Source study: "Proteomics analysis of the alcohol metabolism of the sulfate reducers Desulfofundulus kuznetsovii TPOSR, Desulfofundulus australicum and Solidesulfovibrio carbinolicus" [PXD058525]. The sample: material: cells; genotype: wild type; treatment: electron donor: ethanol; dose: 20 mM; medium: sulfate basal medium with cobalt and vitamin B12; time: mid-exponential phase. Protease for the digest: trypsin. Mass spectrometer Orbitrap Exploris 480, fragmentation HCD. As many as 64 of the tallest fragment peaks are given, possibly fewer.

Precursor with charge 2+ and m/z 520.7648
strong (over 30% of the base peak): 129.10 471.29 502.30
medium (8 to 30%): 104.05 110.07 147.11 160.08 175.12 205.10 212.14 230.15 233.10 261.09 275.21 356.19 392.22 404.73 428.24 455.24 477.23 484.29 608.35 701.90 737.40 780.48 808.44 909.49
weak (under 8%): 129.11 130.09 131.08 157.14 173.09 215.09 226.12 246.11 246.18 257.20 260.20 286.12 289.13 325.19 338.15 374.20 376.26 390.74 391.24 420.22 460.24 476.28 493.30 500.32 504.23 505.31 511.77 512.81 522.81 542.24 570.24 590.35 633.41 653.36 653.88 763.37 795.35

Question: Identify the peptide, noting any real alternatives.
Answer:
- MTAEHPQVK - very strong

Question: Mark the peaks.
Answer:
147.11 → y_1+
246.18 → y_2+
471.29 → y_4+
608.35 → y_5+
737.40 → y_6+
808.44 → y_7+
404.73 → y_7++
909.49 → y_8+
455.24 → y_8++
233.10 → b_2+
570.24 → b_5+
795.35 → b_7+
129.10 → y_1-H2O+
130.09 → y_1-NH3+
215.09 → b_2-H2O+
286.12 → b_3-H2O+
205.10 → a_2+
338.15 → int(AEH)
104.05 → imm(M)
110.07 → imm(H)